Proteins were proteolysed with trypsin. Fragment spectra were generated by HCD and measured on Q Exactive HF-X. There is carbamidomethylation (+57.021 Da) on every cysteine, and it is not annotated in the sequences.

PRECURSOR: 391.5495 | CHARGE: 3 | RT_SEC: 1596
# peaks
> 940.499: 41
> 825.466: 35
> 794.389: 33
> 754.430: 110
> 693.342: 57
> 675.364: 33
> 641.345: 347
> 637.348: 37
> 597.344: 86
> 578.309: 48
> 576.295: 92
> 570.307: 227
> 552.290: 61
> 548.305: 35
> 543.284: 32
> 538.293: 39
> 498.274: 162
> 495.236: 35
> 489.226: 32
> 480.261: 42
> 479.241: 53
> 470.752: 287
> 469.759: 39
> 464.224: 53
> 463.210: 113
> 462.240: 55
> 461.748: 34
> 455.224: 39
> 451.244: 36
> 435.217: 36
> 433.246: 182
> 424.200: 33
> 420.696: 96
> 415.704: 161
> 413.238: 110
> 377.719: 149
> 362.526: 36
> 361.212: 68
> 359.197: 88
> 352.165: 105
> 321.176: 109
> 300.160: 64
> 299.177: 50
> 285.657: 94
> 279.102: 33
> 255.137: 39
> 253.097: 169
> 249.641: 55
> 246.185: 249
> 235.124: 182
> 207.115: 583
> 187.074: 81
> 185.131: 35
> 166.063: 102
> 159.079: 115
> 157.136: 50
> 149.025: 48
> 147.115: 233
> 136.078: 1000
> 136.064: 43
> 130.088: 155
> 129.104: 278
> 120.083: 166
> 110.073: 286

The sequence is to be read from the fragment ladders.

The neutral mass calculated from the precursor m/z 391.5495 and charge 3+ is 1171.627 Da.

The y-ion series, read from the C-terminus, with a start of 19.018 (water plus a proton):
y1 147.115: +128.097 = K
y2 246.185: +99.070 = V
y3 361.212: +115.027 = D
y4 498.274: +137.062 = H
y5 597.344: +99.070 = V
Step from the last y ion to MH+: 575.29 = an open gap

b ions read from the N-terminal end; the starting point is a proton (1.007):
b2 235.124: +234.117 = a gap (could be A + Y, or F + S, or H + P, in either order)
b? 463.210: +228.086 = a gap (could be M + P, or N + N, in either order)
b? 576.295: +113.085 = L/I
b? 675.364: +99.069 = V

These steps get as far as {234.117}{228.086}LVHDVK, leaving the gaps open. Any L could be I.

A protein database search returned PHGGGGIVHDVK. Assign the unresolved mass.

Gap 234.117 -> PH (234.112)
Gap 228.086 -> GGGG (228.086)
Total: 1171.610 Da calculated, 1171.627 Da from the precursor.

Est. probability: 0.99
Identified fragments: 110.07 is imm H, 129.10 is y1-18, 130.09 is y1-17, 147.12 is y1, 235.12 is b2, 246.19 is y2, 249.64 is y4(2+), 299.18 is y5(2+), 352.17 is VHD internal, 359.20 is y11(3+), 361.21 is y3, 435.22 is a6, 455.22 is b10-18(2+), 463.21 is b6, 464.22 is b10(2+), 469.76 is y10(2+), 480.26 is y4-18, 498.27 is y4, 538.29 is y11(2+), 548.31 is a7, 576.30 is b7, 597.34 is y5, 675.36 is b8